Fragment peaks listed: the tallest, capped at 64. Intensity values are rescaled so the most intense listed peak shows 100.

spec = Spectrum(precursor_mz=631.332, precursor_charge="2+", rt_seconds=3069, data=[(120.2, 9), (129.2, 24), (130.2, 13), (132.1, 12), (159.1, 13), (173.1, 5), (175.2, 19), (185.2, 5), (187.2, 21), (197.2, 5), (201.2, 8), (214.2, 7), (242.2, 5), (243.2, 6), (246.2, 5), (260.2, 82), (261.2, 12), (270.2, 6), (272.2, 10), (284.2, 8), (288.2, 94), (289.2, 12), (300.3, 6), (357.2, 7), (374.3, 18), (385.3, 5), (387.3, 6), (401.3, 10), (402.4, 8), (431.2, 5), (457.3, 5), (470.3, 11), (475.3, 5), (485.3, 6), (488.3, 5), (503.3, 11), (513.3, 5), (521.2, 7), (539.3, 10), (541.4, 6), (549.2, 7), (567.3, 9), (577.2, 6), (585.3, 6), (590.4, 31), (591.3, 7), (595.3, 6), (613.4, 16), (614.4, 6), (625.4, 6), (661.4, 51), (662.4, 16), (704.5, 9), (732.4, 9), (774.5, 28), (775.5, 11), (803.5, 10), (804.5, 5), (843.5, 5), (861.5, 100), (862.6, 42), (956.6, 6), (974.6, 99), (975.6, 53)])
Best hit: TWLSLASEGAAR
How sure: 99%
Mods: none | Formula: C55H88N16O18 | Intensity explained: 70% | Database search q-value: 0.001 | Source protein: NADH dehydrogenase (Tb10.6k15.0960, Q38A31) | Residues: 443-454 | Protein's organism: Trypanosoma brucei
Ions assigned: 159.1 = imm(W), 175.2 = y(1), 246.2 = y(2), 260.2 = a(2), 270.2 = b(2)-H2O, 288.2 = b(2), 300.3 = y(3)-NH3, 357.2 = y(4)-NH3, 374.3 = y(4), 401.3 = b(3), 470.3 = b(4)-H2O, 485.3 = y(5)-H2O, 488.3 = b(4), 503.3 = y(5), 590.4 = y(6), 591.3 = y(6) M+1, 661.4 = y(7), 662.4 = y(7) M+1, 774.5 = y(8), 775.5 = y(8) M+1, 843.5 = y(9)-H2O, 861.5 = y(9), 862.6 = y(9) M+1, 956.6 = y(10)-H2O, 974.6 = y(10), 975.6 = y(10) M+1

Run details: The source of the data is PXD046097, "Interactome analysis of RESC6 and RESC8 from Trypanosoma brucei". Taxonomy: Trypanosoma brucei. The study asks how the organizer protein RESC14 shapes protein interactions within the RNA editing substrate binding complex in Trypanosoma brucei mitochondria. RESC6 and RESC8 were TurboID-tagged in a RESC14 RNAi background, biotinylated mitochondrial proteins were pulled down with streptavidin, and the parental 29-13 cells served as the negative control. The sample: strain: procyclic form 29-13; material: mitochondrial extract; extract: streptavidin pulldown of biotinylated proteins; genotype: RESC6-TurboID, RESC14 RNAi. Digest: trypsin. Acquisition: HCD on Orbitrap Fusion Lumos. Fragment masses are of low resolution, good to about 0.5 m/z.